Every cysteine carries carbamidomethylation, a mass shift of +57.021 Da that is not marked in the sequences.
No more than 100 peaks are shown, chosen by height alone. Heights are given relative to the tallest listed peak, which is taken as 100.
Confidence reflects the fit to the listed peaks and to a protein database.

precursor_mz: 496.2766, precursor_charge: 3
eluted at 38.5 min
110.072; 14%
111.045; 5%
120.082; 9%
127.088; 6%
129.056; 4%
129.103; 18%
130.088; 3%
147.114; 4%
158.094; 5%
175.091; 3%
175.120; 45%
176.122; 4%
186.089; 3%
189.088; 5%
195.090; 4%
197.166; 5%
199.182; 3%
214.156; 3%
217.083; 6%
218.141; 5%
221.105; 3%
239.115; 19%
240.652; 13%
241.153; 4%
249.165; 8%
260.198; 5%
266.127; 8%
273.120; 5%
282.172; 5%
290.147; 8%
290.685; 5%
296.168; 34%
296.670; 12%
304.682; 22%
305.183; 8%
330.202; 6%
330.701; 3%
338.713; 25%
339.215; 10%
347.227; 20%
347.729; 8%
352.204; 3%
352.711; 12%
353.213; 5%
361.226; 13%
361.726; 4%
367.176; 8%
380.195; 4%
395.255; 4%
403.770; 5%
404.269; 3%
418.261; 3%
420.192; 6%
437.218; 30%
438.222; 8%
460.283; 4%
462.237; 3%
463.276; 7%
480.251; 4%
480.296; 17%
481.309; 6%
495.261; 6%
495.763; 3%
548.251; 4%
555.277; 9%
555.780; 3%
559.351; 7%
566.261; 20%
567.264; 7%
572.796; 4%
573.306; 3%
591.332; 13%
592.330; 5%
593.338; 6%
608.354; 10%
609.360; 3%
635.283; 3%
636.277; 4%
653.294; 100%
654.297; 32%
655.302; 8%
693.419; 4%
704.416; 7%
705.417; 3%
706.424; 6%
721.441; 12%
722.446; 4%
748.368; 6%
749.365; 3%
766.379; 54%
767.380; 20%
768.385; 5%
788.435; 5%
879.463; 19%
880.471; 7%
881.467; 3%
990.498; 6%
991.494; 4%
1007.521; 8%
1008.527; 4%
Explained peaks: 175.120 [y1] | 290.147 [y2] | 437.218 [y3] | 566.261 [y4] | 653.294 [y5] | 766.379 [y6] | 879.463 [y7] | 1007.521 [y8] | 572.796 [y9(2+)] | 480.296 [b4] | 240.652 [b4(2+)] | 608.354 [b5] | 304.682 [b5(2+)] | 721.441 [b6] | 361.226 [b6(2+)] | 158.094 [y1-NH3] | 273.120 [y2-NH3] | 420.192 [y3-NH3] | 548.251 [y4-H2O] | 635.283 [y5-H2O] | 748.368 [y6-H2O] | 990.498 [y8-NH3] | 591.332 [b5-NH3] | 296.168 [b5-NH3(2+)] | 704.416 [b6-NH3] | 352.711 [b6-NH3(2+)] | 189.088 [int(SE-CO)] | 217.083 [int(SE)] | 221.105 [int(TH-H2O)] | 239.115 [int(TH)] | 266.127 [int(HQ)] | 367.176 [int(THQ)] | 110.072 [imm H] | 120.082 [imm F] | 176.122 [y1 M+1] | 241.153 [b4(2+) M+1] | 296.670 [b5-NH3(2+) M+1] | 305.183 [b5(2+) M+1] | 353.213 [b6-NH3(2+) M+1] | 361.726 [b6(2+) M+1] | 438.222 [y3 M+1] | 567.264 [y4 M+1] | 592.330 [b5-NH3 M+1] | 609.360 [b5 M+1] | 654.297 [y5 M+1] | 655.302 [y5 M+2] | 705.417 [b6-NH3 M+1] | 722.446 [b6 M+1] | 749.365 [y6-H2O M+1] | 767.380 [y6 M+1] | 768.385 [y6 M+2] | 880.471 [y7 M+1] | 881.467 [y7 M+2] | 991.494 [y8-NH3 M+1] | 1008.527 [y8 M+1]
Hits:
1. KLTHQLLSEFDR: 99%
Modified residues: none
Calculated mass: 1485.7940 Da
Matched intensity: 73%
Bonds covered: 9 of 11
Taxon: Homo sapiens
Measured neutral mass: 1485.808 Da

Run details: Derived from Homo sapiens. The data were collected using HCD fragmentation.